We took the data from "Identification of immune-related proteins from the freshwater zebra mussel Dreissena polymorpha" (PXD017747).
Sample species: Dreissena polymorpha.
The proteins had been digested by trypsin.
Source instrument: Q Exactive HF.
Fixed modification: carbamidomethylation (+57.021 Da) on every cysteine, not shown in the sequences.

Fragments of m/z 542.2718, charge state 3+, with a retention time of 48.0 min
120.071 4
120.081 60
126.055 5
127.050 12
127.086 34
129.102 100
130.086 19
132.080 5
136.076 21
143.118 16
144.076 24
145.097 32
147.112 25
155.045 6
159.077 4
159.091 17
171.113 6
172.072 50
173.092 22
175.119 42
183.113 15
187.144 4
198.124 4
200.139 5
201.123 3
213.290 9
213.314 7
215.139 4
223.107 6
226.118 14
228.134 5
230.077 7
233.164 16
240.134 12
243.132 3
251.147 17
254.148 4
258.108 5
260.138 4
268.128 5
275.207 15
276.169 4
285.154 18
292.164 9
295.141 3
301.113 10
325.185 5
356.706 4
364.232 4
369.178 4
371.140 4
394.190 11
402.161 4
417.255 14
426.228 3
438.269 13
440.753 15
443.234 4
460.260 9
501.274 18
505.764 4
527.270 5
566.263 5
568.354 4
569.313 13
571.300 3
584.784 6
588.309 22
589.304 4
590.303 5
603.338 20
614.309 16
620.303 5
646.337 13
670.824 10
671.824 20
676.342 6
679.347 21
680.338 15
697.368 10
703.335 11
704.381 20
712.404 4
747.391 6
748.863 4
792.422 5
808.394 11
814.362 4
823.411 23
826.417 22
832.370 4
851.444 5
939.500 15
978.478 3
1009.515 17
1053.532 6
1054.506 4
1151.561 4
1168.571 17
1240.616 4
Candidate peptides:
- NGITADNLEQMYKK | 99%
Elemental formula: C69H113N19O24S | Matched intensity: 37% | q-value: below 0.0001 | Precursor neutral mass: 1623.794 Da
Annotation: y1-H2O = 129.102 | y1-NH3 = 130.086 | imm Y = 136.076 | a2 = 144.076 | y1 = 147.112 | b2-NH3 = 155.045 | b2 = 172.072 | b3-NH3 = 268.128 | y2 = 275.207 | b3 = 285.154 | int(ADN) = 301.113 | b4-NH3 = 369.178 | int(TADN) = 402.161 | y3 = 438.269 | y8(2+) = 527.270 | y4 = 569.313 | y9(2+) = 584.784 | y10(2+) = 620.303 | y11(2+) = 670.824 | y5-NH3 = 680.338 | y5 = 697.368 | y6-H2O = 808.394 | y6 = 826.417 | y7 = 939.500 | y8 = 1053.532 | y9 = 1168.571